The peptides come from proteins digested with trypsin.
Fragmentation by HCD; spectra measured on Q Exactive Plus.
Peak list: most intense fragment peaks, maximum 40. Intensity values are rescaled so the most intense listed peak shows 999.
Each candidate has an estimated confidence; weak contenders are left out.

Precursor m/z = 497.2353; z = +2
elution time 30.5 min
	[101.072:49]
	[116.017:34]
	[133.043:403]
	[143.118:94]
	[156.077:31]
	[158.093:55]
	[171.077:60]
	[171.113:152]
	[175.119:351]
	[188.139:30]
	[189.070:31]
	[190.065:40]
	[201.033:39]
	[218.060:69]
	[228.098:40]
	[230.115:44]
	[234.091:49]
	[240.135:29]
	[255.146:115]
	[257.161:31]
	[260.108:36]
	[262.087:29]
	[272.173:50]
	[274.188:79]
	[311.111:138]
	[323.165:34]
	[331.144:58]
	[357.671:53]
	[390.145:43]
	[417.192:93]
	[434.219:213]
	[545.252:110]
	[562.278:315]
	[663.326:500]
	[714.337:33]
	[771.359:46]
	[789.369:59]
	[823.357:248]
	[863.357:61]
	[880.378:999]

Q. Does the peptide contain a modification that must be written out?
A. Affirmative: carbamidomethylation on C3 and carbamidomethylation on C6.

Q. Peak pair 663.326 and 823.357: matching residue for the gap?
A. The gap amounts to 160.031; the matching residue is cysteine (C) with carbamidomethylation at residue mass 160.031.

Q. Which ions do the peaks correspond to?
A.
175.119 → y1
274.188 → y2
434.219 → y3
562.278 → y4
663.326 → y5
823.357 → y6
880.378 → y7
171.113 → b2
331.144 → b3
158.093 → y1-NH3
257.161 → y2-NH3
417.192 → y3-NH3
545.252 → y4-NH3
323.165 → y5-H2O 2+
863.357 → y7-NH3
143.118 → a2
190.065 → int GC(+57.02)-CO
218.060 → int GC(+57.02)
230.115 → int TQ
234.091 → int C(+57.02)T-CO
260.108 → int C(+57.02)V
262.087 → int C(+57.02)T
390.145 → int C(+57.02)TQ
101.072 → immonium Q
133.043 → immonium C(cam)

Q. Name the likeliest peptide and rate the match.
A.
#1 IGC(+57.02)TQC(+57.02)VR (confidence 99%)

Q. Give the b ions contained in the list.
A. b2 and b3.